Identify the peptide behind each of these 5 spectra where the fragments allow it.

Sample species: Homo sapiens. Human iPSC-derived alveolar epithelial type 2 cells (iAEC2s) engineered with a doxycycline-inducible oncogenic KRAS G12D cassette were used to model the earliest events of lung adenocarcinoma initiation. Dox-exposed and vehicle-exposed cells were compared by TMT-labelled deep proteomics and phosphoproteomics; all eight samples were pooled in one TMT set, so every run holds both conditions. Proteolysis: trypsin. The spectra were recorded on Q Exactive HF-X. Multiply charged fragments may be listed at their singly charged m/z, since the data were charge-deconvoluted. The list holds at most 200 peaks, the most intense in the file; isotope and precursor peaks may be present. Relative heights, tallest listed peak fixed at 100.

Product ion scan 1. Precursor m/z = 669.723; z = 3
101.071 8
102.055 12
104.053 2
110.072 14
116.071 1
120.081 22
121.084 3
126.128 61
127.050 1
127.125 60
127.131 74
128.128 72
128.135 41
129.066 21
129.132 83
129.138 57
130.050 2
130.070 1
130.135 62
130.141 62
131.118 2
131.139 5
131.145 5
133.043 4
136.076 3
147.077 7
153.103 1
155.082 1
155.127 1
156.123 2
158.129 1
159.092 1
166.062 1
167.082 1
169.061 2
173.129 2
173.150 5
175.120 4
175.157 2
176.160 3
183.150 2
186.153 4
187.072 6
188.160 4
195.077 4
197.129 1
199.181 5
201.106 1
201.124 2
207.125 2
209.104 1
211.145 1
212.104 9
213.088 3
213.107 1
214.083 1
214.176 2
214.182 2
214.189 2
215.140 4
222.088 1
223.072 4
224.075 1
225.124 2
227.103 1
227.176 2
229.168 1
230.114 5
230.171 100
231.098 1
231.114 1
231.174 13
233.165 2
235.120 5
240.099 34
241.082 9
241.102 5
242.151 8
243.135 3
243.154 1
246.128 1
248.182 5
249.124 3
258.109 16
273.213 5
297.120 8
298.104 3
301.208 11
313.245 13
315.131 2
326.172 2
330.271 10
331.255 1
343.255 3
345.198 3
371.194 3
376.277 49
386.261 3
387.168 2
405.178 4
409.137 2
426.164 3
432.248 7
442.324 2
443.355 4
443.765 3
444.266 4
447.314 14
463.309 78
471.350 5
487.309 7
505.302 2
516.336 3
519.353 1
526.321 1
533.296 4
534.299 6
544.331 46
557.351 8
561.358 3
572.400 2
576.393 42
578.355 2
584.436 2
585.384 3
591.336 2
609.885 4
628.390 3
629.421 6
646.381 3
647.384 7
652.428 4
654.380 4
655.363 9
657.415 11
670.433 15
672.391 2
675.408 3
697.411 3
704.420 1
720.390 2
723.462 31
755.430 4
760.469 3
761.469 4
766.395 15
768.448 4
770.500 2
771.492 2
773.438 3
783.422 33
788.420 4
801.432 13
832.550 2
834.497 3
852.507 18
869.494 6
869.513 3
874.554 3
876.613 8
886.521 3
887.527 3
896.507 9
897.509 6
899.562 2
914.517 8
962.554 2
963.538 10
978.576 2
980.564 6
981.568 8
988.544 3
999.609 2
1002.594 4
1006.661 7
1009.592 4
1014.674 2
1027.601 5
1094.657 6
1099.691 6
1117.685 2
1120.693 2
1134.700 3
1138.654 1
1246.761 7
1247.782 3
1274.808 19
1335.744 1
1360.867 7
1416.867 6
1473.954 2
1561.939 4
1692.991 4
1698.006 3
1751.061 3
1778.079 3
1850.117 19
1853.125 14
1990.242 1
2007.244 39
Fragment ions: none
Proposed peptide: none found

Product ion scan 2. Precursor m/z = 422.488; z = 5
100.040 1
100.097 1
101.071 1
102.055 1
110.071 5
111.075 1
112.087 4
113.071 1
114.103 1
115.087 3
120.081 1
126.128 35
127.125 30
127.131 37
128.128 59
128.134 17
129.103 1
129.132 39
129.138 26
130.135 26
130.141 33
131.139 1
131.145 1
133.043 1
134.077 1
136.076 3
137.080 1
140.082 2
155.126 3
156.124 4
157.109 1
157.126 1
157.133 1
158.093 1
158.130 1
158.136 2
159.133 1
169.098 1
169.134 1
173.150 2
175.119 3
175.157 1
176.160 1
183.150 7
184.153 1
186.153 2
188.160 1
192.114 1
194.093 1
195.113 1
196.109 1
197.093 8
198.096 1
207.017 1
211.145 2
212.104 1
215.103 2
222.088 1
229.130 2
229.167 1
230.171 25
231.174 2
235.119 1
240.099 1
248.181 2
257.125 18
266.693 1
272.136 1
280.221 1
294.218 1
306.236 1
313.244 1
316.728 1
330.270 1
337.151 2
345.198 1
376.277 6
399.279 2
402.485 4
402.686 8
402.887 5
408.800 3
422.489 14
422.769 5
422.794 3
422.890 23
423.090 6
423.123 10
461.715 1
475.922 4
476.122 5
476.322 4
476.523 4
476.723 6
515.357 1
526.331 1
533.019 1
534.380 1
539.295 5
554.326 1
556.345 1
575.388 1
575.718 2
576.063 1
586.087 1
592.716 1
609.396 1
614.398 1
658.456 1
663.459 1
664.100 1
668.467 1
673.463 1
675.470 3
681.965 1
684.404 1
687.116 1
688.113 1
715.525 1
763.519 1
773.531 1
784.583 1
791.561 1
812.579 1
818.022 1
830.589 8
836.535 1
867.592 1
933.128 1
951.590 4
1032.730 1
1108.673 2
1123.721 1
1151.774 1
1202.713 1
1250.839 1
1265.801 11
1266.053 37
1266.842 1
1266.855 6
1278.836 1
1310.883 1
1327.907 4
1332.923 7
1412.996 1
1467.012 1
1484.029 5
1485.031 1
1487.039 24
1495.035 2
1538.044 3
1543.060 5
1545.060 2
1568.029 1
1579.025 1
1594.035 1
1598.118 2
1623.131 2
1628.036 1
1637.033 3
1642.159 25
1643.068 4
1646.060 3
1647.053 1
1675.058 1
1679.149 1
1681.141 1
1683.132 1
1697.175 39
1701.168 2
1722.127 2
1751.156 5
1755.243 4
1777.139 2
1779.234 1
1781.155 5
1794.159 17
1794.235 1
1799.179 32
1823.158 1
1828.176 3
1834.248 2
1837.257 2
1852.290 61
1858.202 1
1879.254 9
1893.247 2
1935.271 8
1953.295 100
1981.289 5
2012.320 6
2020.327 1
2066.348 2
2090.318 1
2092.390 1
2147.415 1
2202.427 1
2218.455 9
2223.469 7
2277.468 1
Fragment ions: none
Proposed peptide: not identified

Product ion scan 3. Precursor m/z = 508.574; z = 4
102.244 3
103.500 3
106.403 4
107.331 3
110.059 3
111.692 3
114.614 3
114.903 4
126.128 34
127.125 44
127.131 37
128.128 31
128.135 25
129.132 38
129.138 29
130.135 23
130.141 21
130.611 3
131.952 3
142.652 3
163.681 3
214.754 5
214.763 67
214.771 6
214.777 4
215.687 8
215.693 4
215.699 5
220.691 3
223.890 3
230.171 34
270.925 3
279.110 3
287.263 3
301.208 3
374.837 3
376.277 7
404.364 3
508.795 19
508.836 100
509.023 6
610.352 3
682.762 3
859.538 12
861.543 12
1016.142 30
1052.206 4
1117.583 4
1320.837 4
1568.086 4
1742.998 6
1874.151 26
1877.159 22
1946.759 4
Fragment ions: none
Proposed peptide: unassigned

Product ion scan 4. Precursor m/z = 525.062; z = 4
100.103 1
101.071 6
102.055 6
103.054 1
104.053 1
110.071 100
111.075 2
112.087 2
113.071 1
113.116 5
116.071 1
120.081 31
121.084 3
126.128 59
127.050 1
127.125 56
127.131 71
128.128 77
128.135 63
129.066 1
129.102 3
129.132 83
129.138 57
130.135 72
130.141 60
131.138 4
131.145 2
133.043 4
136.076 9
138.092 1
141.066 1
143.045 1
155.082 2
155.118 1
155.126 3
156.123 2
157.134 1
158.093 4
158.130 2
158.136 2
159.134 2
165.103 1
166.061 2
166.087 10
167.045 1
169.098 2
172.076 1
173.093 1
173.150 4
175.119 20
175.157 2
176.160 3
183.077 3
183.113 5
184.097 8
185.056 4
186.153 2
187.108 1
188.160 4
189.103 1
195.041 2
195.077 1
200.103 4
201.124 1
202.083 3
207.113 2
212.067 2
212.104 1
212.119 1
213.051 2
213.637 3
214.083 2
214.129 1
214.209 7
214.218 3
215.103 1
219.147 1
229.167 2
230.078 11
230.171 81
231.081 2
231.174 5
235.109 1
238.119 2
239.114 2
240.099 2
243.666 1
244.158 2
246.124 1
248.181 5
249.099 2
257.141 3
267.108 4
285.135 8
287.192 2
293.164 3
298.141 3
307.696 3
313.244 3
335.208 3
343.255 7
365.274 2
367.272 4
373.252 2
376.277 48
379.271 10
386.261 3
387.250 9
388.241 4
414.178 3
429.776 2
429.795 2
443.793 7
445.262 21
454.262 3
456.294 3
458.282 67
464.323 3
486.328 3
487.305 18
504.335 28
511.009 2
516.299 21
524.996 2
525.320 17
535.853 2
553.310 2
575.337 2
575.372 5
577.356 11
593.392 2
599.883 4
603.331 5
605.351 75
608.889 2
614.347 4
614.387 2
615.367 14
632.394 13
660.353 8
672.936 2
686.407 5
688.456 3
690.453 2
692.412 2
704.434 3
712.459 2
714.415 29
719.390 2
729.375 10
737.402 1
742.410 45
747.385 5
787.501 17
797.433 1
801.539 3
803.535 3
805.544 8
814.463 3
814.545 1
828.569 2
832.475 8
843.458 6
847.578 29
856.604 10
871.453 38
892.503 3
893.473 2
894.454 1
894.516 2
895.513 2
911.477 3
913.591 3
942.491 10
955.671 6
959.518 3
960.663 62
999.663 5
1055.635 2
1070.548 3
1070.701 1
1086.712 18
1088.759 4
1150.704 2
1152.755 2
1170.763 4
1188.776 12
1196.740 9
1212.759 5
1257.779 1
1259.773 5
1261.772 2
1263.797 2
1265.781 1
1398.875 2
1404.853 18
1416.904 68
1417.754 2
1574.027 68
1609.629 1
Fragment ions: none
Proposed peptide: none found

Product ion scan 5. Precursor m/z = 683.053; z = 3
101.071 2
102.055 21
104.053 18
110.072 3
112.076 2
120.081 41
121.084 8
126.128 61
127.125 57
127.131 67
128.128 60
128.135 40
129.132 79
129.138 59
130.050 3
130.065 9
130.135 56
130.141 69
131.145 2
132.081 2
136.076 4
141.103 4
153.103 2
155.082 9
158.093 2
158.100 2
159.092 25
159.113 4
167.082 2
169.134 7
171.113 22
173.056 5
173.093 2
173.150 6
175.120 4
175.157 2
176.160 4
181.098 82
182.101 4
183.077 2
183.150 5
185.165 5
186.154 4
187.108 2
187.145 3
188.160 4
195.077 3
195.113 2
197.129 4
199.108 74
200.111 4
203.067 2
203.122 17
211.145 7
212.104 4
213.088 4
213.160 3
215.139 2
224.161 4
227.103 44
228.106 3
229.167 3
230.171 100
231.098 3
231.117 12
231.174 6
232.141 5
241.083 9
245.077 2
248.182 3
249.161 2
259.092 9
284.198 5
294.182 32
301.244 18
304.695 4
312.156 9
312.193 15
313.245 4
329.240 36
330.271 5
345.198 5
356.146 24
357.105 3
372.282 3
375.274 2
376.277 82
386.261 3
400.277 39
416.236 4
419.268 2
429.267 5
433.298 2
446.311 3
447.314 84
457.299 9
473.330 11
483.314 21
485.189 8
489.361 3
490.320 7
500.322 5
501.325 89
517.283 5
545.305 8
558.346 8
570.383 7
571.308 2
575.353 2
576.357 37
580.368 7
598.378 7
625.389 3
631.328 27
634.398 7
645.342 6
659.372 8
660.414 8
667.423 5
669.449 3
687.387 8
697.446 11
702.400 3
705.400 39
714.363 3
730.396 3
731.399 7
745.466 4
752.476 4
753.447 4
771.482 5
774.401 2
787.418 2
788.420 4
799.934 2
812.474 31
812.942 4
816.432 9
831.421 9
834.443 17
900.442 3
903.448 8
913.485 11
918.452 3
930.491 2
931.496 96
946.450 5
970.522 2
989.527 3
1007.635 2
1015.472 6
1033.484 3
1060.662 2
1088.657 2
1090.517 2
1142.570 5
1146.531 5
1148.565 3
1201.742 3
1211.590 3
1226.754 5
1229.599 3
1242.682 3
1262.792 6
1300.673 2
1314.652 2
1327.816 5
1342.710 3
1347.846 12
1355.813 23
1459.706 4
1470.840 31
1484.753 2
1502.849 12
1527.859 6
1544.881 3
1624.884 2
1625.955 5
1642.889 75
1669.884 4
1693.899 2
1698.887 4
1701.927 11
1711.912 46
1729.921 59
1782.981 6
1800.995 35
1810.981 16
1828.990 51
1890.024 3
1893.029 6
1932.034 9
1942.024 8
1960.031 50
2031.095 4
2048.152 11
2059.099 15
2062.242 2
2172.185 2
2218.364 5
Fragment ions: none
Proposed peptide: unknown